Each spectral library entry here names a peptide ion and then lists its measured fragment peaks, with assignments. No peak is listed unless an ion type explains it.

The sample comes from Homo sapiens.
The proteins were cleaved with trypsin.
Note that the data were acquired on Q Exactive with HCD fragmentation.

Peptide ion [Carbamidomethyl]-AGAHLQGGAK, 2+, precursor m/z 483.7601
129.103 : 100 y1-H2O
130.087 : 26 y1-NH3
147.113 : 34 y1
158.093 : 30 a2
186.088 : 34 b2
218.151 : 7 y2
266.126 : 12 internal-GAH
332.194 : 21 y4
355.702 : 28 y7^2+
436.231 : 10 internal-HLQG
443.226 : 10 y5-NH3
460.256 : 22 y5
507.269 : 12 b5
573.344 : 24 y6
635.326 : 13 b6
710.398 : 16 y7
781.429 : 10 y8
838.456 : 20 y9
Chance of being right: 85%

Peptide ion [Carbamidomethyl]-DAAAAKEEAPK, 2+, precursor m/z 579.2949
129.103 : 43 y1-H2O
143.082 : 5 internal-AA
145.061 : 21 a1
147.113 : 10 y1
173.056 : 6 b1
216.098 : 100 a2
226.156 : 11 y2-H2O
244.093 : 78 b2
244.166 : 49 y2
297.121 : 5 b3-H2O
315.131 : 35 b3
315.203 : 15 y3
386.168 : 18 b4
422.235 : 9 y8^2+
444.247 : 11 y4
457.203 : 5 b5
457.752 : 18 y9^2+
493.272 : 14 y10^2+
573.291 : 16 y5
701.384 : 20 y6
772.422 : 29 y7
843.465 : 35 y8
914.500 : 48 y9
Chance of being right: 85%

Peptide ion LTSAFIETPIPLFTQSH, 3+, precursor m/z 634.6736
156.077 : 35 y1
183.150 : 76 internal-PI-CO
187.144 : 19 a2
197.129 : 6 b2-H2O
211.145 : 41 internal-PI
215.141 : 20 b2
225.100 : 13 y2-H2O
233.166 : 10 internal-FI-CO
243.110 : 28 y2
243.134 : 6 internal-IE
261.162 : 11 internal-FI
306.147 : 12 internal-SAF
354.144 : 14 y3-NH3
358.213 : 11 internal-PLF
371.169 : 17 y3
407.195 : 6 internal-TSAF
415.214 : 46 y7^2+
472.215 : 35 y4
492.283 : 11 a5
502.269 : 12 b5-H2O
520.280 : 27 b5
587.321 : 12 internal-PLFTQ
601.271 : 10 y5-H2O
619.284 : 65 y5
674.354 : 11 internal-PLFTQS
714.350 : 6 y6-H2O
732.367 : 34 y6
811.404 : 19 y7-H2O
829.422 : 100 y7
845.446 : 18 b8-H2O
863.452 : 6 b8
1039.558 : 11 y9
Chance of being right: 99%